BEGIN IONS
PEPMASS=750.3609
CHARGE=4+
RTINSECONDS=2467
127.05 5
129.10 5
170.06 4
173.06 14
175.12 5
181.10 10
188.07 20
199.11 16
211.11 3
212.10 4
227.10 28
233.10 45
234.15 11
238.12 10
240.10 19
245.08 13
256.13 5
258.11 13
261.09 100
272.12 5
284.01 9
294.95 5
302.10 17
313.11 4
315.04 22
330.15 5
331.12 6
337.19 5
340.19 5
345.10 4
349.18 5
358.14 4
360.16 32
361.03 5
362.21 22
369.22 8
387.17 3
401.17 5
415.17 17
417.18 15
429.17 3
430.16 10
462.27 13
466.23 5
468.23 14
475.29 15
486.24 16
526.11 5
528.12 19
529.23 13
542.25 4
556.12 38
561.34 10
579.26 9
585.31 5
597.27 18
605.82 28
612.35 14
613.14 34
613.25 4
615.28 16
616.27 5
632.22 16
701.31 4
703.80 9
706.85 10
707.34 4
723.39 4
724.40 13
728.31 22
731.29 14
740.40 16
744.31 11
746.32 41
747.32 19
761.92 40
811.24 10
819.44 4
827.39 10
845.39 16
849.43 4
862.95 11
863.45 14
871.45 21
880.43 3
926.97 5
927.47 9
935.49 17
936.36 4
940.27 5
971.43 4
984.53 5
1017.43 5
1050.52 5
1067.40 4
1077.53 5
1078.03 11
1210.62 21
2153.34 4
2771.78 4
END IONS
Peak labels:
- b2, 261.09
- a2, 233.10
- b7, 746.32
- y13²⁺, 761.92
- b3, 360.16
- b7-H2O, 728.31
- b6-H2O, 597.27
- internal GDE, 302.10
- internal PTMVG, 486.24
- b8, 845.39
- b6, 615.28
- b4, 417.18
- y15²⁺ 13C, 863.45
- y15²⁺, 862.95
- y19²⁺ 13C, 1078.03
- internal GDEQ, 430.16
- b8-H2O, 827.39
- internal GPT-H2O, 238.12
- y16²⁺ 13C, 927.47
- internal QSD, 331.12
- internal VGD, 272.12
- internal GPT, 256.13
- y19²⁺, 1077.53
- internal PEL, 340.19
- y1, 175.12
- y16²⁺, 926.97
- internal VGDE, 401.17
- internal PTM, 330.15
- b10, 1017.43
- internal QSD-H2O, 313.11
- y14²⁺, 819.44
- y24³⁺, 880.43
- internal GPTM, 387.17
Sequence: MEVGPTMVGDEQSDPELMQHLGASKRR, highly likely, 90%
Elemental formula: C123H204N38O43S3; Share of listed intensity explained: 41%; Cleavages seen: 12 of 26; Protein: GTP cyclohydrolase 1 feedback regulatory protein (GCHFR, P30047); Organism: Homo sapiens; Observed mass: 2997.414 Da

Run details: The sample was taken from Homo sapiens. The protease here was trypsin. Precursor fragmentation: HCD.